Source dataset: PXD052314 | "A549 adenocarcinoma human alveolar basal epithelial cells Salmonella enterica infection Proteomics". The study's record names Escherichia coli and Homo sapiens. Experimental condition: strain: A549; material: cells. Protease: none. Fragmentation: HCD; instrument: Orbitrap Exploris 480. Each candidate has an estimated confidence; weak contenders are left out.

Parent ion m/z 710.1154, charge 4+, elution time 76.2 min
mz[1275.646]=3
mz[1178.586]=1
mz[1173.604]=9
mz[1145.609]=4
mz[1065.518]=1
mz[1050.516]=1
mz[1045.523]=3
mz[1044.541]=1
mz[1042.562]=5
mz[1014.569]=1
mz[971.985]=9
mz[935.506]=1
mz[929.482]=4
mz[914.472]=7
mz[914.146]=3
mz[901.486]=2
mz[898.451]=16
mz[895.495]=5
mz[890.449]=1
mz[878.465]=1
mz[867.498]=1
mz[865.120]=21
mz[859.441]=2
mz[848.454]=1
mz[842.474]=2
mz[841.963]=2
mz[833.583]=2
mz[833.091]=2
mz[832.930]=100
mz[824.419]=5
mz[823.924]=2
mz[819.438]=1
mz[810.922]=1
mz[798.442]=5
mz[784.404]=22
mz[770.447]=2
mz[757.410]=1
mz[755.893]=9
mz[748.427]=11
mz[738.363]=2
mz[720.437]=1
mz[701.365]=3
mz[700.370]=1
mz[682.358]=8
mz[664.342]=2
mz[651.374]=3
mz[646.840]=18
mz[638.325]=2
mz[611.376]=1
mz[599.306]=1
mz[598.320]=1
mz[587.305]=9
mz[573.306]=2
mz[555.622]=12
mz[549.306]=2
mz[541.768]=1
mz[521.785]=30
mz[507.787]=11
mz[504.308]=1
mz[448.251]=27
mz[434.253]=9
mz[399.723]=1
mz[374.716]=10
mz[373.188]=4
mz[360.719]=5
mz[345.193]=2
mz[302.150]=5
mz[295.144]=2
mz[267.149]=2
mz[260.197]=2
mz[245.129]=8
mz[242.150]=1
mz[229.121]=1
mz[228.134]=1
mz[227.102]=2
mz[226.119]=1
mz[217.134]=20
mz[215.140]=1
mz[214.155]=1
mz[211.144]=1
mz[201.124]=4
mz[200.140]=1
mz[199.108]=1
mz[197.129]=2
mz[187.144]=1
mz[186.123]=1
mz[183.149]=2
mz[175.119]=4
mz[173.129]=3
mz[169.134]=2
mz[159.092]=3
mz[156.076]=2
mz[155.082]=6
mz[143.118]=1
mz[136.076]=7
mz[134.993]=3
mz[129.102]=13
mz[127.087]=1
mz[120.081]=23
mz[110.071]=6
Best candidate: PFPRLHFFMPGFAPLTSRGSQQYR (0.99)
PTMs: none
Chemical formula: C133H193N37O31S
Calculated monoisotopic mass: 2836.4384 Da
Precursor error: -2.1 ppm
Intensity explained: 79%
Backbone bonds with an ion: 12 of 23
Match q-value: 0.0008
Observed mass: 2836.432 Da
Order taken from the database: P1-F2, P3-H6, T16-Y23
Peak annotations: 175.119: y1 | 541.768: y9 2+ | 598.320: y10 2+ | 646.840: y11 2+ | 682.358: y12 2+ | 755.893: y13 2+ | 784.404: y14 2+ | 832.930: y15 2+ | 555.622: y15 3+ | 898.451: y16 2+ | 599.306: y16 3+ | 971.985: y17 2+ | 1045.523: y18 2+ | 865.120: y22 3+ | 245.129: b2 | 748.427: b6 | 374.716: b6 2+ | 895.495: b7 | 448.251: b7 2+ | 1042.562: b8 | 521.785: b8 2+ | 1173.604: b9 | 587.305: b9 2+ | 664.342: b11 2+ | 878.465: b15 2+ | 1065.518: y9-NH3 | 1178.586: y10-NH3 | 1275.646: y11-NH3 | 638.325: y11-NH3 2+ | 823.924: y15-H2O 2+ | 824.419: y15-NH3 2+ | 217.134: a2 | 867.498: a7 | 1014.569: a8 | 1145.609: a9 | 127.087: internal PG-CO | 155.082: internal PG | 183.149: internal PL-CO | 187.144: internal LT-CO | 197.129: internal LT-H2O | 211.144: internal PL | 215.140: internal LT | 267.149: internal FF-CO | 295.144: internal FF | 302.150: internal PGF | 373.188: internal PGFA | 504.308: internal PRLH | 651.374: internal PRLHF | 798.442: internal PRLHFF | 110.071: Imm-H | 120.081: Imm-F | 136.076: Imm-Y